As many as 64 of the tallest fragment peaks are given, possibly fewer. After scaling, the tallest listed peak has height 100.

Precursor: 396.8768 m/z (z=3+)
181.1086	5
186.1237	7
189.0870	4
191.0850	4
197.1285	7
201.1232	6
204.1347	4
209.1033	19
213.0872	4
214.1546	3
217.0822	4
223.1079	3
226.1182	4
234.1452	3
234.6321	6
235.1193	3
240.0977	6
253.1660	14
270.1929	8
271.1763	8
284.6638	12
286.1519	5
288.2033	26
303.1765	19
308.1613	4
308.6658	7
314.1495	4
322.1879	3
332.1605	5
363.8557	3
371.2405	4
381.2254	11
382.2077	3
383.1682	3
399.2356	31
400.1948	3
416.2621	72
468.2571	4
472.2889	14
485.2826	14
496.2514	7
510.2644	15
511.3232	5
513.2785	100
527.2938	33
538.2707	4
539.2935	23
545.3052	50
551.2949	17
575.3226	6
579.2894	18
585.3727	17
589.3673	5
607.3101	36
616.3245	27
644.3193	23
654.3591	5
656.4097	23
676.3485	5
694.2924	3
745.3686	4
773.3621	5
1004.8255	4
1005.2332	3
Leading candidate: IRENMEQIR
Conf.: very strong, 99%
Modifications: none | Theoretical neutral mass: 1187.6081 Da | Mass error: +0.4 ppm | Share of listed intensity explained: 57% | Bonds covered: 7 of 8 | Taxon: Saccharomyces cerevisiae | Observed mass: 1187.609 Da | Order not shown by the fragments: I8-R9
Peak assignments:
- 513.2785: b4
- 416.2621: y3
- 545.3052: y4
- 527.2938: y4-H2O
- 399.2356: b3
- 616.3245: a5
- 288.2033: y2
- 644.3193: b5
- 485.2826: a4
- 253.1660: b2-NH3
- 381.2254: b3-H2O
- 271.1763: y2-NH3
- 270.1929: b2
- 496.2514: b4-NH3
- 773.3621: b6
- 676.3485: y5
- 286.1519: internal RE
- 314.1495: b5-NH3 2+
- 538.2707: y8 2+
- 745.3686: a6
- 371.2405: a3
- 382.2077: b3-NH3
- 400.1948: internal REN

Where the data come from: The analysed material came from Saccharomyces cerevisiae. Experimental condition: material: affinity pull-down eluate. Protease: trypsin. Tandem mass spectra were obtained on Orbitrap Fusion Lumos. Multiply charged fragments may be listed at their singly charged m/z, since the data were charge-deconvoluted.